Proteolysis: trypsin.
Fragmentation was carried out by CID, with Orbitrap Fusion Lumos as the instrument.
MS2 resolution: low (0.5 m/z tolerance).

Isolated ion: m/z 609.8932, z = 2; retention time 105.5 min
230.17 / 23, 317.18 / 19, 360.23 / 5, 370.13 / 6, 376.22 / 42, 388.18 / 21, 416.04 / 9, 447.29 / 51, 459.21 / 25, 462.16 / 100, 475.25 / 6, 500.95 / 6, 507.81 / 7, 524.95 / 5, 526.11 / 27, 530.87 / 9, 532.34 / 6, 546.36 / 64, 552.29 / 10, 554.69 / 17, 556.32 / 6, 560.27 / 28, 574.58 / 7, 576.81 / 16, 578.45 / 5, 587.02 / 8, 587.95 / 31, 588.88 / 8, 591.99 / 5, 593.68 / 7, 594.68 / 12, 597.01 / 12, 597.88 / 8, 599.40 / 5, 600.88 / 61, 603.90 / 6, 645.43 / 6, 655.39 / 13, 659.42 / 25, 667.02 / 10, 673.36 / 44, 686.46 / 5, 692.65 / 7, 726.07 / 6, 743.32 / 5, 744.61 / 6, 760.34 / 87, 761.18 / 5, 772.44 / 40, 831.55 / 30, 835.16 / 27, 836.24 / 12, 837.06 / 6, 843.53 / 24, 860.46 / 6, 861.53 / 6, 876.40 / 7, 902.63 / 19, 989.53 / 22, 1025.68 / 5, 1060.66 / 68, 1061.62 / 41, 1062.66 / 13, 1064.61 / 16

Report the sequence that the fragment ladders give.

From precursor m/z 609.8932 and charge 2+, the neutral mass comes to 1217.772 Da.

Series: y; read from: C-terminus; start: water plus a proton (19.018):
y1 376.22: +357.20 = K(+229.16)
y2 447.29: +71.07 = A
y3 546.36: +99.07 = V
y4 659.42: +113.06 = L/I
y5 760.34: +100.92 = T
y6 831.55: +71.21 = A
y7 902.63: +71.08 = A
Whole peptide (MH+) minus the last y ion: 316.15 = S with the terminal +229.16

b ladder as read from the N-terminus, with a proton (1.007) as the base:
b1 317.18: +316.17 = S with the terminal +229.16
b2 388.18: +71.00 = A
b3 459.21: +71.03 = A
b4 560.27: +101.06 = T
b5 673.36: +113.09 = L/I
b6 772.44: +99.08 = V
b7 843.53: +71.09 = A
Subtracting water and the last b ion from MH+: 357.24 = K(+229.16)

The peptide (tmt)-SAATIVAK(tmt) is the match, with a theoretical mass of 1217.775 Da. Caveat: nothing in these steps tells L from I.

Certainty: 0.99
Ion assignments: 317.18 b1+; 360.23 a2+; 370.13 b2-H2O+; 376.22 y1+; 388.18 b2+; 447.29 y2+; 459.21 b3+; 532.34 a4+; 546.36 y3+; 560.27 b4+; 600.88 parent-H2O++; 645.43 a5+; 655.39 b5-H2O+; 659.42 y4+; 673.36 b5+; 760.34 y5+; 761.18 y5+ isotope; 772.44 b6+; 831.55 y6+; 843.53 b7+; 902.63 y7+